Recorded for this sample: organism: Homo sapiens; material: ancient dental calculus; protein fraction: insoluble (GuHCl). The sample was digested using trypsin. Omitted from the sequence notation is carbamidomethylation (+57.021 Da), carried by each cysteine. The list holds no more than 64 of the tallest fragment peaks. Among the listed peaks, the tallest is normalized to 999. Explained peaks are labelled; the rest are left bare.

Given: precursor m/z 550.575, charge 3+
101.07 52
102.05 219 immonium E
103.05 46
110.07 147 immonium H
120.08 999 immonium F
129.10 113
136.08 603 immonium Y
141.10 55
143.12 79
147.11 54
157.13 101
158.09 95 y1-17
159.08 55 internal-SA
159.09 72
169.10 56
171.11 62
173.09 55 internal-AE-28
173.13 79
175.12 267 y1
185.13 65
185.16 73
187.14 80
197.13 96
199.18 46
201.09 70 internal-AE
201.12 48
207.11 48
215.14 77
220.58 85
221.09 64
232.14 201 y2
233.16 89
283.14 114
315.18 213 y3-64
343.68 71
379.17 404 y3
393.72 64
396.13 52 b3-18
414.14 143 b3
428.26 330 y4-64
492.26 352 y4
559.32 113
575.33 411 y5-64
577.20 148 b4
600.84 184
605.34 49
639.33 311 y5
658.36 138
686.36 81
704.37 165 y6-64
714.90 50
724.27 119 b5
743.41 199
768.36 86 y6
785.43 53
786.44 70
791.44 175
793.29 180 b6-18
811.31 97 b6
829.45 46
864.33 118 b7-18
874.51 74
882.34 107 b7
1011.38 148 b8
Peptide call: M(ox)EHYFSAEFLM(ox)GR
Confidence in the match: very strong, 99%
Competing matches: none
Mods: oxidation on M1 and oxidation on M11
Chemical formula: C73H104N18O22S2
Intensity explained: 67%
Backbone bonds with an ion: 10 of 12
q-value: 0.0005
Observed mass: 1648.703 Da
Residues whose order the peaks leave open: M1-H3